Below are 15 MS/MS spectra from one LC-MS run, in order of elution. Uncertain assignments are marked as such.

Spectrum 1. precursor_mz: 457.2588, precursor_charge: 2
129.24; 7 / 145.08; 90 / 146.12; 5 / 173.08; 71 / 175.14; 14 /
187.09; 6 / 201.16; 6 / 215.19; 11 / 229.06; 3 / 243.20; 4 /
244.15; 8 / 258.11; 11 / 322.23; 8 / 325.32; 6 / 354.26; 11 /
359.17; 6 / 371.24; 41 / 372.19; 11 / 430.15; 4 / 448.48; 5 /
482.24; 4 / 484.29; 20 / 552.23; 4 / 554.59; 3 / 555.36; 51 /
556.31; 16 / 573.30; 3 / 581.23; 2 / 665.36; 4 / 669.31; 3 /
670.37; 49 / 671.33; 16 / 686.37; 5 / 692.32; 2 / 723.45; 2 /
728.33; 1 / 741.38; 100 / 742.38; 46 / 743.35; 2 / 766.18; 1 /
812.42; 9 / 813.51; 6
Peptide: TAAN[Deamidated]ALPVR - secure
Error: +0.2 ppm; Intensity explained: 84%; Cleavages seen: 7 of 8
Assigned peaks:
145.08  a2
173.08  b2
175.14  y1
244.15  b3
354.26  y3-17
359.17  b4
371.24  y3
372.19  y3 isotope
430.15  b5
484.29  y4
555.36  y5
556.31  y5 isotope
670.37  y6
671.33  y6 isotope
723.45  y7-18
741.38  y7
742.38  y7 isotope
812.42  y8
813.51  y8 isotope

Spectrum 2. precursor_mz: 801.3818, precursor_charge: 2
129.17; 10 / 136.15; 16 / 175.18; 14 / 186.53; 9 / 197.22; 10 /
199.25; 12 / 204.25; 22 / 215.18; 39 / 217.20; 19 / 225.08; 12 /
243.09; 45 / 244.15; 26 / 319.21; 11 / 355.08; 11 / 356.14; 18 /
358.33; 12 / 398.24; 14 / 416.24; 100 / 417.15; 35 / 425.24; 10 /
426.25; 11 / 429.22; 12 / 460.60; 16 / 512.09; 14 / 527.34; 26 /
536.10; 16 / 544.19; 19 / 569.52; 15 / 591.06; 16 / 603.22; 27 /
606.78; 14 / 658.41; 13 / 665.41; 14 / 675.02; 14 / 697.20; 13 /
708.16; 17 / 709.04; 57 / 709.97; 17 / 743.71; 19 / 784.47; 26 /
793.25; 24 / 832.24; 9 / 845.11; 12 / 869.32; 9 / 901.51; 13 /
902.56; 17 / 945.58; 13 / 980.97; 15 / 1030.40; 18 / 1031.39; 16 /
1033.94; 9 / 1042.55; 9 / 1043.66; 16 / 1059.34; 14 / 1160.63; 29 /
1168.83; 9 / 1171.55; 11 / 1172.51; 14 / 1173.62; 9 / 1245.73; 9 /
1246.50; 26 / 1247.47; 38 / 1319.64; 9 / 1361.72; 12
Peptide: ELLSEEDEIQPN[Deamidated]GK - secure
Error: +1.4 ppm; Intensity explained: 31%; Cleavages seen: 7 of 13; From protein: Long-chain-fatty-acid--CoA ligase 3b isoform X1 (acsl3b, A0AC58GXG5)
Assigned peaks:
215.18  a2
225.08  b2-18
243.09  b2
319.21  y3
356.14  b3
398.24  y4-18
416.24  y4
417.15  y4 isotope
425.24  b4-18
544.19  y5
901.51  y8
1030.40  y9
1246.50  y11

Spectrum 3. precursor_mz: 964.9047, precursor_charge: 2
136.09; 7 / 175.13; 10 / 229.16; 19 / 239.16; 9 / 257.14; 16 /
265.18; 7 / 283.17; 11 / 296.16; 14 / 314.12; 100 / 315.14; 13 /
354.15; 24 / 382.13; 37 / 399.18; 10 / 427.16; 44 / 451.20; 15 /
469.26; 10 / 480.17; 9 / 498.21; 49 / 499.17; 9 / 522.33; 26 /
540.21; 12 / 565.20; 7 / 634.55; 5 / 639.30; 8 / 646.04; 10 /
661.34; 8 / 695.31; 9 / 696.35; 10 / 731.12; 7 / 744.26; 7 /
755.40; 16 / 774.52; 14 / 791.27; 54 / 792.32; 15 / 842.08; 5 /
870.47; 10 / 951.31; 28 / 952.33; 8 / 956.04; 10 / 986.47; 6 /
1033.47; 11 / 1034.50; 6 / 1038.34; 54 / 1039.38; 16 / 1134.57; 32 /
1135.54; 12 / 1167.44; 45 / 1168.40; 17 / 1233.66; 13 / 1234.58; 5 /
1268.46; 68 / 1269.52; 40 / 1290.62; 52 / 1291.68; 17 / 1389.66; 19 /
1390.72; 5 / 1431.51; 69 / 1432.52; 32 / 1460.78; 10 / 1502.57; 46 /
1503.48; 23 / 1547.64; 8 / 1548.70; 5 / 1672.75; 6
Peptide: [Acetyl]-DVGLAYTESC[Carbamidomethyl]PEC[Carbamidomethyl]TER - favoured
Assigned peaks:
136.09  Imm-Y
175.13  y1
229.16  a2
239.16  b2-18
257.14  b2
296.16  b3-18
314.12  b3
399.18  a4
427.16  b4
480.17  b5-18
498.21  b5
499.17  b5 isotope
565.20  y4
634.55  y10^2+
661.34  b6
744.26  b7-18
791.27  y6
792.32  y6 isotope
951.31  y7
952.33  y7 isotope
956.04  precursor-18^2+
1038.34  y8
1039.38  y8 isotope
1167.44  y9
1168.40  y9 isotope
1268.46  y10
1269.52  y10 isotope
1431.51  y11
1432.52  y11 isotope
1502.57  y12
1503.48  y12 isotope
1672.75  y14

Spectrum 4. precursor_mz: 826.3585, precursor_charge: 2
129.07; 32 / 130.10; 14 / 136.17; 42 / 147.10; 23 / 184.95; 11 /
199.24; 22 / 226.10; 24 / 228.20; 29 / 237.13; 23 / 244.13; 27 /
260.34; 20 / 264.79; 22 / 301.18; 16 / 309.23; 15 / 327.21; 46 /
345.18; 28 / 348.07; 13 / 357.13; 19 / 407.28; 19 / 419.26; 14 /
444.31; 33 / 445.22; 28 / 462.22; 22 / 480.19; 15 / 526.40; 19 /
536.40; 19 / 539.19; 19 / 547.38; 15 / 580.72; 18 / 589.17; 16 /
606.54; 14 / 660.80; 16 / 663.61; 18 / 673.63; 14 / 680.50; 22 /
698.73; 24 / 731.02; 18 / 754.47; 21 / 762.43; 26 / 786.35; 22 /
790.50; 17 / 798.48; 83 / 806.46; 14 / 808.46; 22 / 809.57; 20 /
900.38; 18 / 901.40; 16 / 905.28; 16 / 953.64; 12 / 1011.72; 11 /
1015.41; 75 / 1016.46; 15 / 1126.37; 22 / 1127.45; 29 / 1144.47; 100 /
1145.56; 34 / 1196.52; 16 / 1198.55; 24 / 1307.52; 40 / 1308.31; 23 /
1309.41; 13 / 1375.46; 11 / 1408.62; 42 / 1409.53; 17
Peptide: ENTYEDNSYEFLK - secure
Error: -1.5 ppm; Intensity explained: 45%; Cleavages seen: 10 of 12; From protein: Lectin, mannose-binding 2-like b (lman2lb, Q08C89); Cleavage: one end was not made by the enzyme
Assigned peaks:
129.07  y1-18
136.17  Imm-Y
147.10  y1
226.10  b2-18
244.13  b2
260.34  y2
327.21  b3-18
345.18  b3
407.28  y3
480.19  a4
536.40  y4
786.35  y6
900.38  y7
1015.41  y8
1016.46  y8 isotope
1127.45  y9-17
1144.47  y9
1145.56  y9 isotope
1307.52  y10
1375.46  b11-17
1408.62  y11
1409.53  y11 isotope

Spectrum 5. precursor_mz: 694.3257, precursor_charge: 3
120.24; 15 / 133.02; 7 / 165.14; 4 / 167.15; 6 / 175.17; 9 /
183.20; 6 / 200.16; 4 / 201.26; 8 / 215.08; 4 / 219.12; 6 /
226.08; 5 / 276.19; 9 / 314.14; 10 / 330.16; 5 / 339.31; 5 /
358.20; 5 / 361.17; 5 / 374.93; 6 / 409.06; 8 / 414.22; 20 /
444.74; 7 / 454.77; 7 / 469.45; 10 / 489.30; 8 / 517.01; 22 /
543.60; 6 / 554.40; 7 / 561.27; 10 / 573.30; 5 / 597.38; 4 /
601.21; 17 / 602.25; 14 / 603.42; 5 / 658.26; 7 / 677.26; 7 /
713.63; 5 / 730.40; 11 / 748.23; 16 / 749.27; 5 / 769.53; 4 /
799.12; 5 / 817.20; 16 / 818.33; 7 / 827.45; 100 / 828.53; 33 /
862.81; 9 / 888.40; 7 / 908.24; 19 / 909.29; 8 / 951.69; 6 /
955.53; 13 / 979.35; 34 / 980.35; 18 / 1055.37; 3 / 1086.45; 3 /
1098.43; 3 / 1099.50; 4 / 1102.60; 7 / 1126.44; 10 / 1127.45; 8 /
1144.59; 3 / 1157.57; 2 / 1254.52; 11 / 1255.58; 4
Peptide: H[Carbamidomethyl]YNEFC[Carbamidomethyl]AFQPQIQSVR - uncertain or [Carbamidomethyl]-HYNEFC[Carbamidomethyl]AFQPQIQSVR - outside chance
These differ only in where the modification sits.
Assigned peaks, assuming the first:
120.24  Imm-F
167.15  a1
175.17  y1
330.16  a2
358.20  b2
361.17  y3
414.22  y7^2+
454.77  b6^2+
469.45  y8-18^2+
489.30  y4
601.21  b4
730.40  y6
748.23  b5
749.27  b5 isotope
827.45  y7
828.53  y7 isotope
862.81  y14^2+
908.24  b6
909.29  b6 isotope
955.53  y8
979.35  b7
980.35  b7 isotope
1102.60  y9
1126.44  b8
1127.45  b8 isotope
1254.52  b9
1255.58  b9 isotope

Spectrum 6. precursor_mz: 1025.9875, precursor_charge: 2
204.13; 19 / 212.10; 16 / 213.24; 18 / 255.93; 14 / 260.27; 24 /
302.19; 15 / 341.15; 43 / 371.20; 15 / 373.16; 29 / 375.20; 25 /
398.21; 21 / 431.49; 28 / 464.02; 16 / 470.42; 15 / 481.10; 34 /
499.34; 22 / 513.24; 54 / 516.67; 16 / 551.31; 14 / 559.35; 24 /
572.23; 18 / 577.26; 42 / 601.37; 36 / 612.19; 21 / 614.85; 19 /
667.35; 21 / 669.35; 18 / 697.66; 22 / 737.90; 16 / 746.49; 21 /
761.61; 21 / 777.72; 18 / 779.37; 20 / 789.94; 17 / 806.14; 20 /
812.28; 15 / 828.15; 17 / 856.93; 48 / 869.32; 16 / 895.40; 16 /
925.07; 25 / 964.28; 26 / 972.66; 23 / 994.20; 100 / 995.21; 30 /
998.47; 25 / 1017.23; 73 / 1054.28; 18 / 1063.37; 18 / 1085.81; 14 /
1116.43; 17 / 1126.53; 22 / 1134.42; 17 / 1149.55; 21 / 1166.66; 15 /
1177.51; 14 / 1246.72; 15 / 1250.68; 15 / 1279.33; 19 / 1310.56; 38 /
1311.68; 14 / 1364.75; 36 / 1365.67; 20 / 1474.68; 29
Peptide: [Delta:H(2)C(2)]-NAESAIEALKEYEPEM[Oxidation]GK - favoured
Assigned peaks:
204.13  y2
212.10  b2
341.15  b3
481.10  b5-18
499.34  b5
559.35  y5-18
577.26  y5
612.19  b6
737.90  b13^2+
812.28  b8
869.32  y7
998.47  y8
1017.23  precursor-18^2+
1126.53  y9
1310.56  y11
1311.68  y11 isotope
1474.68  b13

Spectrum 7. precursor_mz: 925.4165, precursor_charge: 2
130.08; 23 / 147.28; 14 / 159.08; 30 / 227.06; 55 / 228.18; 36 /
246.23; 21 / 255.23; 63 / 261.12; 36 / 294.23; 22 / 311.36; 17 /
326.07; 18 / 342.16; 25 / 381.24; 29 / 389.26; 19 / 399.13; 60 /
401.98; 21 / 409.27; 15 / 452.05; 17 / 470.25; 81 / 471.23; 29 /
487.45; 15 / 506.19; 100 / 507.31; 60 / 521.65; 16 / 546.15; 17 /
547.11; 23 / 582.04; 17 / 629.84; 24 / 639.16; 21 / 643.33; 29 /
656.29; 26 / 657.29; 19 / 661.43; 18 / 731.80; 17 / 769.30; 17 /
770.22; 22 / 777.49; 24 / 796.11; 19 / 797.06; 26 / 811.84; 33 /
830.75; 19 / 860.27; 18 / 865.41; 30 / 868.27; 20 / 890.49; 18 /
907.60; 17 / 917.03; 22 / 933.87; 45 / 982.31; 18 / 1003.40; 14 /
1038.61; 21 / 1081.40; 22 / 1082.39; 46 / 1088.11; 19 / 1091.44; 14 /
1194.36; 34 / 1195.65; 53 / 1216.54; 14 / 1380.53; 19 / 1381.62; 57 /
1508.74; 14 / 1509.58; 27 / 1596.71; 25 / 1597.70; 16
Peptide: [Delta:H(2)C(2)]-VESGAWIC[Carbamidomethyl]YDHPDFK - probable
Error: +2.3 ppm; Intensity explained: 39%; Cleavages seen: 10 of 14; From protein: Gamma-crystallin N-B (crygnb, Q6DGY7)
Assigned peaks:
130.08  y1-17
159.08  Imm-W
227.06  a2
255.23  b2
294.23  y2
342.16  b3
381.24  b4-18
399.13  b4
409.27  y3
470.25  b5
471.23  b5 isotope
506.19  y4
643.33  y5
656.29  b6
769.30  b7
1081.40  y8
1194.36  y9
1380.53  y10
1508.74  y12

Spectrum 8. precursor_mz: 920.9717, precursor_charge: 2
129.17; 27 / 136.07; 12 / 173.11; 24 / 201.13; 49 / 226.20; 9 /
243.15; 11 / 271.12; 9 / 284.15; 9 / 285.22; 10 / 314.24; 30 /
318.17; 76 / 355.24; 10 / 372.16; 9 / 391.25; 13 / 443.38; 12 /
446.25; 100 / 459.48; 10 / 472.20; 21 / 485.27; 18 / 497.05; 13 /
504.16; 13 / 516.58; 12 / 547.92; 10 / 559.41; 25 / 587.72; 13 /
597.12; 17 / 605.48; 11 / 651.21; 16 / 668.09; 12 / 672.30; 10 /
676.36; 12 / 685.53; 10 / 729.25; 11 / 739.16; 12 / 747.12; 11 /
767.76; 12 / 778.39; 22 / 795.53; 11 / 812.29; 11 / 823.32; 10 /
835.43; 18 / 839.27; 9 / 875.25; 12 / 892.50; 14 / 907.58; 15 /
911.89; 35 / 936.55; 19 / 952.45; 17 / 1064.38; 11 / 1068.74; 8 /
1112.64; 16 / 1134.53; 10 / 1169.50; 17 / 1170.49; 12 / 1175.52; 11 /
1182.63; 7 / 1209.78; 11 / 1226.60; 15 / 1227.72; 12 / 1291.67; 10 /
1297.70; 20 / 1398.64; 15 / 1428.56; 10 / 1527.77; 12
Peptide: SLIETANYNYIIKPSD - secure
Error: +1.8 ppm; Intensity explained: 49%; Cleavages seen: 12 of 15; From protein: Vitellogenin 2 (vtg2, Q1MTC4); Cleavage: one end was not made by the enzyme
Assigned peaks:
136.07  Imm-Y
173.11  a2
201.13  b2
314.24  b3
318.17  y3
443.38  b4
446.25  y4
559.41  y5
672.30  y6
835.43  y7
892.50  b8
911.89  precursor-18^2+
1112.64  y9
1169.50  b10
1170.49  b10 isotope
1226.60  y10
1227.72  y10 isotope
1297.70  y11
1398.64  y12
1527.77  y13

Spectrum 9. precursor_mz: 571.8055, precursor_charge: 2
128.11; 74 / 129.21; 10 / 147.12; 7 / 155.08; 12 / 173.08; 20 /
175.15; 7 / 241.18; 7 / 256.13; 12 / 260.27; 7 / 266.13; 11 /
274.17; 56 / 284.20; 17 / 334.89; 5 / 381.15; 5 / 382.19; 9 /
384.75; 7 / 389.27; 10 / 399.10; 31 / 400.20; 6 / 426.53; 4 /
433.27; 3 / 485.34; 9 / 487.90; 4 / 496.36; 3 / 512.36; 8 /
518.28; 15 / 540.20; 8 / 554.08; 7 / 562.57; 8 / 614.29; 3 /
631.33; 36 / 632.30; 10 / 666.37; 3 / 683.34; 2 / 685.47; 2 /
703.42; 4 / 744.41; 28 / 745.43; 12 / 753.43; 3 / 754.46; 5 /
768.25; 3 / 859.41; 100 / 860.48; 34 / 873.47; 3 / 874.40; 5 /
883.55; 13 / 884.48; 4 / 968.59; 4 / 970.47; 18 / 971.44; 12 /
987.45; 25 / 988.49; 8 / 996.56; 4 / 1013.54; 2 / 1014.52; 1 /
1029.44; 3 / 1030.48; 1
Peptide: [Acetyl]-IQDIIEDVR - probable
Error: -1.3 ppm; Intensity explained: 78%; Cleavages seen: 8 of 8; From protein: Apolipoprotein B-100 (apoba, A0A8N7T7N7)
Assigned peaks:
128.11  a1
175.15  y1
256.13  a2 or y2-18
266.13  b2-18
274.17  y2
284.20  b2
381.15  b3-18
382.19  b3-17
389.27  y3
399.10  b3
400.20  b3 isotope
485.34  y8-18^2+
512.36  b4
518.28  y4
562.57  precursor-18^2+
614.29  y5-17
631.33  y5
632.30  y5 isotope
744.41  y6
745.43  y6 isotope
754.46  b6
859.41  y7
860.48  y7 isotope
968.59  b8
970.47  y8-17
971.44  y8-17 isotope
987.45  y8
988.49  y8 isotope

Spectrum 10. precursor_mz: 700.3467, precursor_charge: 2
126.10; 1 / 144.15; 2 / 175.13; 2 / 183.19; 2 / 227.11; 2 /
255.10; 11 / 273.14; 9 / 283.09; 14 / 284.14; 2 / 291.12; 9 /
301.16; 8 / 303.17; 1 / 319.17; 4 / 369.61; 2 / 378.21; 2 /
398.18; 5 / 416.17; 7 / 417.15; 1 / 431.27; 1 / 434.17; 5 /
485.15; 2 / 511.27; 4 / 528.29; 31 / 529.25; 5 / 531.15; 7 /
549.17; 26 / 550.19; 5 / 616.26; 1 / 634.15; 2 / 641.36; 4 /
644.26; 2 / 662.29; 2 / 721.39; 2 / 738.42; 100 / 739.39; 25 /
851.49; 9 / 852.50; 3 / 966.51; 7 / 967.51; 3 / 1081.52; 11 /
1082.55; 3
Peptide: [Acetyl]-EFDDLPLPQQR - favoured
Assigned peaks:
144.15  a1
175.13  y1
291.12  a2
301.16  b2-18
303.17  y2
319.17  b2
416.17  b3-18
431.27  y3
434.17  b3
511.27  y4-17
528.29  y4
529.25  y4 isotope
531.15  b4-18
549.17  b4
550.19  b4 isotope
641.36  y5
644.26  b5-18
662.29  b5
721.39  y6-17
738.42  y6
739.39  y6 isotope
851.49  y7
852.50  y7 isotope
966.51  y8
967.51  y8 isotope
1081.52  y9
1082.55  y9 isotope

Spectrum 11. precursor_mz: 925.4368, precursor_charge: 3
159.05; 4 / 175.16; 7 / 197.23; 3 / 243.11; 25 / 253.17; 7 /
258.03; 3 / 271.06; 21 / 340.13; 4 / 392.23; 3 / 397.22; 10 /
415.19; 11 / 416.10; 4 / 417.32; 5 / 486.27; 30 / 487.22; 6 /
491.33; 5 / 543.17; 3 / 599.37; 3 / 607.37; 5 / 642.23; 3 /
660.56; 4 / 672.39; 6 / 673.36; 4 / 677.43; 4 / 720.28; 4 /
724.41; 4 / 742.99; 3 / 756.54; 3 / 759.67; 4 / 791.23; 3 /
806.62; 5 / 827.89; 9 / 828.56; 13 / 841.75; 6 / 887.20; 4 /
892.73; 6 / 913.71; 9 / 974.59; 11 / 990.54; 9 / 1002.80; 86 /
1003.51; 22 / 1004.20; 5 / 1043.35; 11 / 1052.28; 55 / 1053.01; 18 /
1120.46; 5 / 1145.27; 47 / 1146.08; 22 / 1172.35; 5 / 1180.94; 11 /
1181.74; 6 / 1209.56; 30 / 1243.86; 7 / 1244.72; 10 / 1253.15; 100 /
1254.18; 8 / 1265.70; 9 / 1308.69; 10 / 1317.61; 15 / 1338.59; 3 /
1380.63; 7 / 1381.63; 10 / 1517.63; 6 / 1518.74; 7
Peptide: [Acetyl]-VESGAWVGYEHHDFQGQQFILER - probable
Error: +0.0 ppm; Intensity explained: 55%; Cleavages seen: 14 of 22; From protein: Crystallin, beta A1, like 1 (cryba1l1, A0A8M1N5I8)
Assigned peaks:
159.05  Imm-W
175.16  y1
243.11  a2
253.17  b2-18
271.06  b2
340.13  b3-18
397.22  b4-18
415.19  b4
417.32  y3
486.27  b5
487.22  b5 isotope
672.39  b6
677.43  y5
759.67  y12^2+
827.89  y13^2+
990.54  y8
1002.80  y16^2+
1043.35  y17-18^2+ or y17-17^2+
1052.28  y17^2+
1120.46  b10
1145.27  y18^2+
1180.94  y19^2+
1209.56  y20^2+
1265.70  y10
1380.63  y11
1517.63  y12
1518.74  y12 isotope

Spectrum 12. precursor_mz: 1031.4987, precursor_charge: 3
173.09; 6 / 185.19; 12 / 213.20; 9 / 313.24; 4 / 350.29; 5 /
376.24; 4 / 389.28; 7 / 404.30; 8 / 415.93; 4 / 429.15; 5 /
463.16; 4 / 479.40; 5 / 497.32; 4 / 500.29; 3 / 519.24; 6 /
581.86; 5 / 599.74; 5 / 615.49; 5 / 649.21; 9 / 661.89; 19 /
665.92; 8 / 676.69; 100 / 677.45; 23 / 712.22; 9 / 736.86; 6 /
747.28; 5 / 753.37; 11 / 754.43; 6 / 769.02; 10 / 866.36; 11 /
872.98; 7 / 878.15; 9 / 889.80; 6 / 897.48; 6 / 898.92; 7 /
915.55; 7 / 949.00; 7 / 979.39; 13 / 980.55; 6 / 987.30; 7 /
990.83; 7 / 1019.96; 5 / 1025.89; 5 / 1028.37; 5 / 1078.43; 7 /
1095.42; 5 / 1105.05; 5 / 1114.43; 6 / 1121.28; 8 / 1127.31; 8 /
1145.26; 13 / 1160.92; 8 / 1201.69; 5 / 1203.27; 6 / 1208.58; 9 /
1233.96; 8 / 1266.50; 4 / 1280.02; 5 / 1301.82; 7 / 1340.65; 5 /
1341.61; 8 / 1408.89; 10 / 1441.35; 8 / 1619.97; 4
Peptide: VLYDAEISQIHQSVTDTNVILSM[Oxidation]DNS[Formyl]R - probable
Error: -0.8 ppm; Intensity explained: 25%; Cleavages seen: 12 of 26; From protein: Keratin, type II cytoskeletal 2 epidermal (KRT2, P35908)
Assigned peaks:
185.19  a2
213.20  b2
376.24  b3
404.30  y3
519.24  y4
649.21  y5-17
753.37  y6
754.43  y6 isotope
866.36  y7
979.39  y8
980.55  y8 isotope
1078.43  y9
1145.26  y20^2+
1201.69  y21^2+
1301.82  y23^2+
1408.89  y12

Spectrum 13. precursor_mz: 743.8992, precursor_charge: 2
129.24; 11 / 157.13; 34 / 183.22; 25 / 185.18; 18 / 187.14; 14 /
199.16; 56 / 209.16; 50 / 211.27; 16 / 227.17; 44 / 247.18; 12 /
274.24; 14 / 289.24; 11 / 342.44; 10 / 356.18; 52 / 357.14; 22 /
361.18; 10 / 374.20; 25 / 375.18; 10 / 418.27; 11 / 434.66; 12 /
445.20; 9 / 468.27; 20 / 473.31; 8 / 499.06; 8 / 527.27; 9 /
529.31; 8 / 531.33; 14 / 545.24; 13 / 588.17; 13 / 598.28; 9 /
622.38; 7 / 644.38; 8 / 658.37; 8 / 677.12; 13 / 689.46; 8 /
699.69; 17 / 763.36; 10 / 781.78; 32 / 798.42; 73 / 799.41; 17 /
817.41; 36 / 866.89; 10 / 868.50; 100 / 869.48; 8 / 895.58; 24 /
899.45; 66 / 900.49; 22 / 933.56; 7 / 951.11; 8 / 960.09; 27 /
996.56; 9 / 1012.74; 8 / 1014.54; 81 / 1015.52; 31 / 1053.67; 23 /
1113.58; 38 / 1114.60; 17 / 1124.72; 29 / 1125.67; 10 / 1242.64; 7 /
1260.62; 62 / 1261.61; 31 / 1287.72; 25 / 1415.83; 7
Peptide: [Delta:H(2)C(2)]-VTFVDTPGIIENR - favoured
Assigned peaks:
157.13  y1-18
199.16  a2
209.16  b2-18
227.17  b2
289.24  y2
356.18  b3-18
374.20  b3
418.27  y3
445.20  a4
473.31  b4
531.33  y4
588.17  b5
644.38  y5
689.46  b6
798.42  y7
799.41  y7 isotope
899.45  y8
900.49  y8 isotope
996.56  y9-18
1014.54  y9
1015.52  y9 isotope
1113.58  y10
1114.60  y10 isotope
1242.64  y11-18
1260.62  y11
1261.61  y11 isotope

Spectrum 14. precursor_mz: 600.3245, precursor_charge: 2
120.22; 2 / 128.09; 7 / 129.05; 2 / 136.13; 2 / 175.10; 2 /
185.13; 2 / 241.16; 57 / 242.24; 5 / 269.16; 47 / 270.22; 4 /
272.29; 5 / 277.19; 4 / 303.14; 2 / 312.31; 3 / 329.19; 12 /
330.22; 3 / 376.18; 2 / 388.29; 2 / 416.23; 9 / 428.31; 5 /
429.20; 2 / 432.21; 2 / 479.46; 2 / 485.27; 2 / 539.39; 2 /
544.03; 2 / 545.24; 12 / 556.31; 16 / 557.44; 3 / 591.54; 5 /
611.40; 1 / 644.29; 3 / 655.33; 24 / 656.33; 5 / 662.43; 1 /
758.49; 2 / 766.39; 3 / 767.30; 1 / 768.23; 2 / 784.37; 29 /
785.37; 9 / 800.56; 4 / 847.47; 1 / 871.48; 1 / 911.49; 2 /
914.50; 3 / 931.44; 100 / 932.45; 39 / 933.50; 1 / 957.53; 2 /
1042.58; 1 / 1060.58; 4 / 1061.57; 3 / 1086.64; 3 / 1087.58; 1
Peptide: [Delta:H(2)C(2)]-LEFEVQVGPR - probable
Error: -0.1 ppm; Intensity explained: 86%; Cleavages seen: 9 of 9
Assigned peaks:
175.10  y1
241.16  a2
269.16  b2
272.29  y2
312.31  y3-17
329.19  y3
416.23  b3
428.31  y4
429.20  y4 isotope
545.24  b4
556.31  y5
557.44  y5 isotope
591.54  precursor-18^2+
644.29  b5
655.33  y6
656.33  y6 isotope
766.39  y7-18
784.37  y7
785.37  y7 isotope
871.48  b7
911.49  b8-17
914.50  y8-17
931.44  y8
932.45  y8 isotope
1060.58  y9
1061.57  y9 isotope

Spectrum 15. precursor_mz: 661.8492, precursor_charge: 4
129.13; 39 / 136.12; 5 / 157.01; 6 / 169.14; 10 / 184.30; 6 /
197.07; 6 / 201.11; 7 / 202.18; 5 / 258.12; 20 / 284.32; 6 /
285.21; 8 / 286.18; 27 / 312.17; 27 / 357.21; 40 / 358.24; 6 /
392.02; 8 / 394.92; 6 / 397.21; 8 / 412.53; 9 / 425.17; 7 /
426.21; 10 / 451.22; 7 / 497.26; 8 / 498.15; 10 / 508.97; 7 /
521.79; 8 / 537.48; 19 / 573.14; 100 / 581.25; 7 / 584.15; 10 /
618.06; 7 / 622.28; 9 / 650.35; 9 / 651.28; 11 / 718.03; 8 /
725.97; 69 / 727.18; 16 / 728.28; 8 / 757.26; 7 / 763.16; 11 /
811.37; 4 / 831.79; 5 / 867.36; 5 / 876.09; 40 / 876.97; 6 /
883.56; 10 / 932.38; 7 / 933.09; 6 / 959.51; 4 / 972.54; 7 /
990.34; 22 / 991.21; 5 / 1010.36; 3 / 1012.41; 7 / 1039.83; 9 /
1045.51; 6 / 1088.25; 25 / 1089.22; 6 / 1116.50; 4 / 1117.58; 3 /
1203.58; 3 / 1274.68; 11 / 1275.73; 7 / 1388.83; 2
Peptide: [Carbamidomethyl]-VEALPVDLPEHIASASFETHAVVR - favoured or VE[Carbamidomethyl]ALPVDLPEHIASASFETHAVVR - outside chance
These differ only in where the modification sits.
From protein: Vitellogenin 6 precursor (vtg6, A0A8M1NG90)
Assigned peaks, assuming the first:
129.13  a1
258.12  a2
286.18  b2
357.21  b3
358.24  b3 isotope
426.21  y4-18
581.25  y5
622.28  y17^3+
725.97  y20^3+
763.16  y14^2+
811.37  y7
876.09  y16^2+
932.38  y17^2+
990.34  y18^2+
1039.83  y19^2+
1045.51  y9
1088.25  y20^2+
1116.50  y10
1117.58  y10 isotope
1203.58  y11
1274.68  y12
1275.73  y12 isotope

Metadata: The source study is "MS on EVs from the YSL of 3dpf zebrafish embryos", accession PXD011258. Organism(s): Danio rerio. The sample: material: extracellular vesicles. Cleavage enzyme: trypsin. MS/MS on LTQ Orbitrap, fragmentation by HCD. The fragment scans are low resolution (about ±0.5 m/z).